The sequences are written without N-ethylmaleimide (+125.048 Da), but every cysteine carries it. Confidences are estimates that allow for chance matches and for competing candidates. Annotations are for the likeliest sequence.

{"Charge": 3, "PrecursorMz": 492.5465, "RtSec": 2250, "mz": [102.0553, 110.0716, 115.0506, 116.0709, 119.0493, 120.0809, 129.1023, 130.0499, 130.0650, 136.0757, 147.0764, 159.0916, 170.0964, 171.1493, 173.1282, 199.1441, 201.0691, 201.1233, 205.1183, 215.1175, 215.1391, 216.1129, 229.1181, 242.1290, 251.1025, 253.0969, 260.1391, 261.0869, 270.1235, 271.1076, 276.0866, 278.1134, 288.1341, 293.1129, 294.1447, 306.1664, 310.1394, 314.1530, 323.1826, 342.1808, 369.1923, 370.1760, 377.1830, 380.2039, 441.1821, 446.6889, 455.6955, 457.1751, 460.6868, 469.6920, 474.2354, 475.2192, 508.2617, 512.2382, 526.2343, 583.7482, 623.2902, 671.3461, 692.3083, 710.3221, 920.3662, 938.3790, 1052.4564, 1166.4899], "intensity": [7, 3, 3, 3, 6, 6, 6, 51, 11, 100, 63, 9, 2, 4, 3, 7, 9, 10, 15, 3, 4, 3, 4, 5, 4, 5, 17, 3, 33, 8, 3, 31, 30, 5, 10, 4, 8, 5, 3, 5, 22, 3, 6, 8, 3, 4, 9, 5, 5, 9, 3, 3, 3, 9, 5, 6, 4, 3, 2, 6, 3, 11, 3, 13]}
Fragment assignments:
136.08,imm. Y
147.08,y1+
130.05,y1-NH3+
1166.49,b8+
938.38,b6+
201.12,LD-CO internal
469.69,b6++
310.14,y2+
380.20,b2+
710.32,b5+
583.75,b8++
526.23,b7++
457.18,CLD internal
460.69,b6-H2O++
293.11,y2-NH3+
623.29,b4+
229.12,LD internal
508.26,b3+
920.37,b6-H2O+
110.07,imm. H
692.31,b5-H2O+
Best match: K[GG]HQDSCLDYQ - near certain
PTMs: a diglycine remnant of ubiquitin on K1
Formula: C61H90N18O23S
Bonds covered: 8 of 9
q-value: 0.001
Protein: Paramyosin (unc-15, P10567)
Protein positions: 122-131
Protein's organism: Caenorhabditis elegans
Observed mass: 1474.618 Da
Peptide ends: one end was not made by the enzyme
Residues whose order the peaks leave open: K1-H2

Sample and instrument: The sample was sourced from Caenorhabditis elegans. Conditions of this sample: material: whole worms; genotype: wild type; time: day 5 of adulthood; extract: diGly (K-ε-GG) peptide enrichment; treatment: vector RNAi (control). Protein cleavage by trypsin. Instrument = Q Exactive HF; fragmentation = HCD.